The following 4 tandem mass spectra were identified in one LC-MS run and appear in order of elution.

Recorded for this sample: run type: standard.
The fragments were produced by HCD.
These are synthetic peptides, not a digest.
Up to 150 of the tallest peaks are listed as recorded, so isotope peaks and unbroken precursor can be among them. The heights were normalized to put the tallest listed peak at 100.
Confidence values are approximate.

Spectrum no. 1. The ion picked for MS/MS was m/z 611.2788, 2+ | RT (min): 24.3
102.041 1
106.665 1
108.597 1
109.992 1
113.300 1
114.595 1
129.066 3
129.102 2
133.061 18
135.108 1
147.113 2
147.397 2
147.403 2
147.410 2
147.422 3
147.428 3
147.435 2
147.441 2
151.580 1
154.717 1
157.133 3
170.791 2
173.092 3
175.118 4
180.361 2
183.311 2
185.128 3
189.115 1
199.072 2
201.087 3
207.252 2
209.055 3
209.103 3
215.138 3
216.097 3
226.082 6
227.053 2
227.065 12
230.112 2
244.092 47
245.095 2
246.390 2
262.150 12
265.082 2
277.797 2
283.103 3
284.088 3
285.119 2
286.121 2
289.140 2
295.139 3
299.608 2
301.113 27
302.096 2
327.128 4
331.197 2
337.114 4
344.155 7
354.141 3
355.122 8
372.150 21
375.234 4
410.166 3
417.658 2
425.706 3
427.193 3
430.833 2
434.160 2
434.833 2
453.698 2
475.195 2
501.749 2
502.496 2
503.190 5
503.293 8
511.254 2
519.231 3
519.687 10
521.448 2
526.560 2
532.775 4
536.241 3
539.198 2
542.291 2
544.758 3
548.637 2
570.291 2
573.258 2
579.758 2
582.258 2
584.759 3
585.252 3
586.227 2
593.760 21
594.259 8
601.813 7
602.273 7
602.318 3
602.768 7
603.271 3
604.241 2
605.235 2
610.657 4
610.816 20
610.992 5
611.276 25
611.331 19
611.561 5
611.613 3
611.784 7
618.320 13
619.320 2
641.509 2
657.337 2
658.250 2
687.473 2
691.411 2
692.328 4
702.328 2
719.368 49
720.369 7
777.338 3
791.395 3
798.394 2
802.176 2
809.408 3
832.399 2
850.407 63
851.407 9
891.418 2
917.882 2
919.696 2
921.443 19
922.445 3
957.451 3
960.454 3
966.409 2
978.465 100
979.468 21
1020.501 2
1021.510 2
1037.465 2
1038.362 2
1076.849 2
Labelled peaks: 175.118: y1 +R | 262.150: y2 +S | 375.234: y3 +L | 503.293: y4 +Q | 618.320: y5 +D | 719.368: y6 +T | 850.407: y7 +M | 425.706: y7++ | 921.443: y8 +A | 978.465: y9 +G | 244.092: b2 +DQ | 301.113: b3 +G | 372.150: b4 +A | 503.190: b5 +M | 604.241: b6 +T | 832.399: y7-H2O | 960.454: y9-H2O | 544.758: y10-H2O++ | 226.082: b2-H2O | 227.065: b2-NH3 | 283.103: b3-H2O | 284.088: b3-NH3 | 354.141: b4-H2O | 355.122: b4-NH3 | 586.227: b6-H2O | 216.097: a2 | 344.155: a4 | 475.195: a5 | 602.273: prec-H2O++ | 611.276: prec++ | 129.066: internal GA | 245.095: b2 isotope | 619.320: y5 isotope | 720.369: y6 isotope | 851.407: y7 isotope | 922.445: y8 isotope | 979.468: y9 isotope
Best match: DQGAMTDQLSR
Chance of being right: 0.99
Close rivals: none close
PTMs: none; Bonds covered: 9 of 10

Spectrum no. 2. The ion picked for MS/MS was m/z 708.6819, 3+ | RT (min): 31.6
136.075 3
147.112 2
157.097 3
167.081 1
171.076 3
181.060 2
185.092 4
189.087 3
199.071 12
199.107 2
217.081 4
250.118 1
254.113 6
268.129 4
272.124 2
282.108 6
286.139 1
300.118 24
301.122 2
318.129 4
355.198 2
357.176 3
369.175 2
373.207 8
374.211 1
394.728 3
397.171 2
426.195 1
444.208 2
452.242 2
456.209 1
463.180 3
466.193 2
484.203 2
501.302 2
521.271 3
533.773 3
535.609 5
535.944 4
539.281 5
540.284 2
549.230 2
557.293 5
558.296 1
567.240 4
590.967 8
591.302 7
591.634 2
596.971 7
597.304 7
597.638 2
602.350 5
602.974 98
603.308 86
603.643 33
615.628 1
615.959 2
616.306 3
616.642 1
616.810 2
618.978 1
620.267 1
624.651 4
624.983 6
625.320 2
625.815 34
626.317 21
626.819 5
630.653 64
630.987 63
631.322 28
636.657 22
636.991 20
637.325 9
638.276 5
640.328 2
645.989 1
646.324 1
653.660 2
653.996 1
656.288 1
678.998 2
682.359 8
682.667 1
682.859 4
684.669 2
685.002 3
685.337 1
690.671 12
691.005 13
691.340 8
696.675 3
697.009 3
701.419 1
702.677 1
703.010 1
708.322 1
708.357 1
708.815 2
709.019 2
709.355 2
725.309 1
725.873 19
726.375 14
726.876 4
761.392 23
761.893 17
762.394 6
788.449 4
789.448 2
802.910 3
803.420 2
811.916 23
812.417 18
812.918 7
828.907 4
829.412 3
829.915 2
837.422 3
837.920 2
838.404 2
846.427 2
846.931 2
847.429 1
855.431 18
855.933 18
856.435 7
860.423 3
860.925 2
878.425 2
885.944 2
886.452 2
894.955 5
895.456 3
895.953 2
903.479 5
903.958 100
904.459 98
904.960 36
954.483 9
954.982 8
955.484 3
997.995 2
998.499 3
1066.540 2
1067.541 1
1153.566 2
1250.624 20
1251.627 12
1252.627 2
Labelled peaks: 147.112: y1 +K | 373.207: y3 +PE | 501.302: y4 +K | 602.350: y5 +T | 701.419: y6 +V | 788.449: y7 +S | 394.728: y7++ | 903.479: y8 +D | 452.242: y8++ | 1066.540: y9 +Y | 533.773: y9++ | 1153.566: y10 +S | 1250.624: y11 +P | 625.815: y11++ | 682.359: y12++ +L | 725.873: y13++ +S | 761.392: y14++ +A | 811.916: y15++ +T | 855.431: y16++ +S | 903.958: y17++ +P | 602.974: y17+++ | 954.483: y18++ +T | 636.657: y18+++ | 997.995: y19++ +S | 217.081: b2 +ES | 318.129: b3 +T | 355.198: y3-H2O | 802.910: y15-H2O++ | 846.427: y16-H2O++ | 894.955: y17-H2O++ | 199.071: b2-H2O | 300.118: b3-H2O | 397.171: b4-H2O | 484.203: b5-H2O | 656.288: b7-H2O | 189.087: a2 | 702.677: prec-H2O+++ | 157.097: internal PS-CO | 167.081: internal PS-H2O | 185.092: internal PS | 199.107: internal TP | 268.129: internal STP-H2O | 286.139: internal STP | 357.176: internal PSTA | 444.208: internal PSTAS | 463.180: internal PSYD | 557.293: internal PSTASL | 136.075: Imm-Y | 301.122: b3-H2O isotope | 374.211: y3 isotope | 558.296: internal PSTASL isotope | 603.308: y17+++ isotope | 603.643: y17+++ 2nd isotope | 626.317: y11++ isotope | 626.819: y11++ 2nd isotope | 636.991: y18+++ isotope | 637.325: y18+++ 2nd isotope | 682.859: y12++ isotope | 703.010: prec-H2O+++ isotope | 726.375: y13++ isotope | 726.876: y13++ 2nd isotope | 761.893: y14++ isotope | 762.394: y14++ 2nd isotope | 789.448: y7 isotope | 812.417: y15++ isotope | 812.918: y15++ 2nd isotope | 846.931: y16-H2O++ isotope | 847.429: y16-H2O++ 2nd isotope | 855.933: y16++ isotope | 856.435: y16++ 2nd isotope | 895.456: y17-H2O++ isotope | 895.953: y17-H2O++ 2nd isotope | 904.459: y17++ isotope | 904.960: y17++ 2nd isotope | 954.982: y18++ isotope | 955.484: y18++ 2nd isotope | 998.499: y19++ isotope | 1067.541: y9 isotope | 1251.627: y11 isotope | 1252.627: y11 2nd isotope
Best match: ESTPSTASLPSYDSVTKPEK
Chance of being right: 0.99
Close rivals: none close
PTMs: none; Bonds covered: 18 of 19

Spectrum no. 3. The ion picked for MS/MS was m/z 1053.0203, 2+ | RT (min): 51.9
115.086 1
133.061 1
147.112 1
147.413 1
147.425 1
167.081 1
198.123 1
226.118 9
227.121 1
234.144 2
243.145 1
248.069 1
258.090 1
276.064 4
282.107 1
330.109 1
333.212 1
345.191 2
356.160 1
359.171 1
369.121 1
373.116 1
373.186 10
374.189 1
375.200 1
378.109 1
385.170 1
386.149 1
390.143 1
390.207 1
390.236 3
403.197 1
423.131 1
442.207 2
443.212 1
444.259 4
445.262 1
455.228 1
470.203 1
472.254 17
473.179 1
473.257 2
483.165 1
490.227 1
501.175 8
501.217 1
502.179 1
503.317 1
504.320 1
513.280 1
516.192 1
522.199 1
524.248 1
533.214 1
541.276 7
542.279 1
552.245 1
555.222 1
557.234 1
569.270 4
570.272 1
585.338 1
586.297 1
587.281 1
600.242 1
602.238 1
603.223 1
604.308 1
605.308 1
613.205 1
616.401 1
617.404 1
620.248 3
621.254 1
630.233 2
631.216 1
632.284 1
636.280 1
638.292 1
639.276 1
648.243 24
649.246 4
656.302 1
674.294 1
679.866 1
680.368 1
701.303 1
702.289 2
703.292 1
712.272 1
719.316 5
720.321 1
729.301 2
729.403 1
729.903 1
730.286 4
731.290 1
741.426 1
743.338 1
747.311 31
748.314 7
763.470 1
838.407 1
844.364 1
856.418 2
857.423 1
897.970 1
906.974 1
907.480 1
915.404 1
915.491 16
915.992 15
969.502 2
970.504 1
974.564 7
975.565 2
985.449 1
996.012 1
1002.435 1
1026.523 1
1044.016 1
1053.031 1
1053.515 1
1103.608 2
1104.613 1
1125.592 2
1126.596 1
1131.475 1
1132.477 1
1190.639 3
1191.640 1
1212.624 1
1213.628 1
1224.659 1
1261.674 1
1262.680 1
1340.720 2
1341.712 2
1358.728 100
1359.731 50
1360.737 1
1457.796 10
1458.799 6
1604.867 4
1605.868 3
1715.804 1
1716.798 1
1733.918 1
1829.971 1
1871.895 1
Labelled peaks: 147.112: y1 +K | 234.144: y2 +S | 333.212: y3 +V | 390.236: y4 +G | 503.317: y5 +L | 616.401: y6 +L | 763.470: y7 +F | 974.564: y9 +PN | 1103.608: y10 +E | 1190.639: y11 +S | 1261.674: y12 +A | 1358.728: y13 +P | 679.866: y13++ | 1457.796: y14 +V | 729.403: y14++ | 1604.867: y15 +F | 1829.971: y17 +PQ | 915.491: y17++ | 276.064: b2 +DC[+57.0215] | 373.116: b3 +P | 501.175: b4 +Q | 648.243: b5 +F | 747.311: b6 +V | 844.364: b7 +P | 915.404: b8 +A | 1002.435: b9 +S | 1131.475: b10 +E | 1715.804: b15 | 1871.895: b17 +GV | 1340.720: y13-H2O | 1341.712: y13-NH3 | 906.974: y17-NH3++ | 483.165: b4-H2O | 630.233: b5-H2O | 631.216: b5-NH3 | 729.301: b6-H2O | 730.286: b6-NH3 | 248.069: a2 | 473.179: a4 | 620.248: a5 | 719.316: a6 | 1044.016: prec-H2O++ | 198.123: internal PQ-CO | 226.118: internal PQ | 258.090: internal C[+57.0215]P | 359.171: internal PNF | 373.186: internal PQF | 375.200: internal QFV | 385.170: internal PASE | 386.149: internal C[+57.0215]PQ | 472.254: internal PQFV | 533.214: internal C[+57.0215]PQF | 585.338: internal PNFLL | 227.121: internal PQ isotope | 374.189: internal PQF isotope | 473.257: internal PQFV isotope | 502.179: b4 isotope | 504.320: y5 isotope | 617.404: y6 isotope | 621.254: a5 isotope | 649.246: b5 isotope | 680.368: y13++ isotope | 720.321: a6 isotope | 729.903: y14++ isotope | 731.290: b6-NH3 isotope | 748.314: b6 isotope | 907.480: y17-NH3++ isotope | 915.992: y17++ isotope | 975.565: y9 isotope | 1104.613: y10 isotope | 1132.477: b10 isotope | 1191.640: y11 isotope | 1262.680: y12 isotope | 1359.731: y13 isotope | 1360.737: y13 2nd isotope | 1458.799: y14 isotope | 1605.868: y15 isotope | 1716.798: b15 isotope
Best match: DC[+57.0215]PQFVPASEPNFLLGVSK
Chance of being right: 0.99
Close rivals: none close
PTMs: carbamidomethylation on C2; Bonds covered: 16 of 18

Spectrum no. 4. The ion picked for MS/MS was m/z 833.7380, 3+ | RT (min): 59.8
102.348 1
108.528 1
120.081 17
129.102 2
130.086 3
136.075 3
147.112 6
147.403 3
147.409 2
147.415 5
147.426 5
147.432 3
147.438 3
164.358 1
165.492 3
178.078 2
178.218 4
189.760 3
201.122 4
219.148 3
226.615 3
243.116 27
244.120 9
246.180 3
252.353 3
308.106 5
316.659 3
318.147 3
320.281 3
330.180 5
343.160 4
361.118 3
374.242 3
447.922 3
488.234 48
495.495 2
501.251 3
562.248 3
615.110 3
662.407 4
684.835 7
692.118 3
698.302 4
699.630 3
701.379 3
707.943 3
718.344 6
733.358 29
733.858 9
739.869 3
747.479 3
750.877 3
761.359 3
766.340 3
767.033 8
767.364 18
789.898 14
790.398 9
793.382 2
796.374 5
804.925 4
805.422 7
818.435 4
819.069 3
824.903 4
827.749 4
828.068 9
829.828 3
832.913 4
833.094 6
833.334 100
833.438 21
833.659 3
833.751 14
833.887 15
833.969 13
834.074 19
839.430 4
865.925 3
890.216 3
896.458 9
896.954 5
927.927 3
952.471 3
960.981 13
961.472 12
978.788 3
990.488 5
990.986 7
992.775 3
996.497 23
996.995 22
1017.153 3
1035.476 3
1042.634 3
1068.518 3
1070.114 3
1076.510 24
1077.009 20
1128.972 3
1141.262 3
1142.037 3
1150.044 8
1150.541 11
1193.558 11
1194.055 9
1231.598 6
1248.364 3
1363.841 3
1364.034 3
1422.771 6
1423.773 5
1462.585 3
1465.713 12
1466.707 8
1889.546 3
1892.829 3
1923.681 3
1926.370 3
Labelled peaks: 147.112: y1 +K | 662.407: y6 | 1231.598: y10 | 684.835: y11++ +H | 1465.713: y12 +P | 733.358: y12++ | 789.898: y13++ +I | 839.430: y14++ +V | 896.458: y15++ +N | 960.981: y16++ +E | 996.497: y17++ +A | 1076.510: y18++ +C[+57.0215] | 1150.044: y19++ +F | 767.033: y19+++ | 1193.558: y20++ +S | 201.122: b2 +LS | 129.102: y1-H2O | 130.086: y1-NH3 | 952.471: y16-NH3++ | 330.180: b3-H2O | 828.068: prec-NH3+++ | 343.160: internal ENV | 361.118: internal C[+57.0215]AE | 120.081: Imm-F | 733.858: y12++ isotope | 767.364: y19+++ isotope | 790.398: y13++ isotope | 896.954: y15++ isotope | 996.995: y17++ isotope | 1077.009: y18++ isotope | 1150.541: y19++ isotope | 1194.055: y20++ isotope | 1466.707: y12 isotope
Best match: LSFC[+57.0215]AENVIPHFFC[+57.0215]DTSTLLK
Chance of being right: 0.99
Close rivals: none close
PTMs: carbamidomethylation on C4 and carbamidomethylation on C14; Bonds covered: 13 of 20